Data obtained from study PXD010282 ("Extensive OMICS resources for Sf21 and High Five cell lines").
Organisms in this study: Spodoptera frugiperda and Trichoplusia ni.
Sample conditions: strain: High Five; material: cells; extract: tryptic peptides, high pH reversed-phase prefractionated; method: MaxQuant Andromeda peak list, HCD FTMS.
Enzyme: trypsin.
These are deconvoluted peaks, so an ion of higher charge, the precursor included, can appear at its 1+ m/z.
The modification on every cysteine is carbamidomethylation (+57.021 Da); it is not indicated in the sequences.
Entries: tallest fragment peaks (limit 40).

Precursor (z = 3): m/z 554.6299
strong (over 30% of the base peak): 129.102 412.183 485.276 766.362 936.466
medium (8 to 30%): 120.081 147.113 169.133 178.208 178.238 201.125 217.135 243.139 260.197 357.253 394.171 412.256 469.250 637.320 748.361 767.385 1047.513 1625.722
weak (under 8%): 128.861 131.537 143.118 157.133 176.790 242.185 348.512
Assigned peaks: 147.11 = y(1), 260.20 = y(2), 637.32 = y(5), 766.36 = y(6), 936.47 = y(8), 242.19 = b(2), 485.28 = b(4), 243.14 = b(4)^2+, 129.10 = y(1)-18, 412.26 = int. LQGL, 120.08 = imm. F
Interpretation: LKQDLQGLEDDFIK
P(correct): 99%
Formula: C74H120N18O25 | Theoretical neutral mass: 1660.8672 Da | Bonds covered: 7 of 13 | Protein match: Golgin subfamily A member 2 (LOC113501252, A0A7E5WBU3) | Taxon: Trichoplusia ni | Precursor neutral mass: 1660.868 Da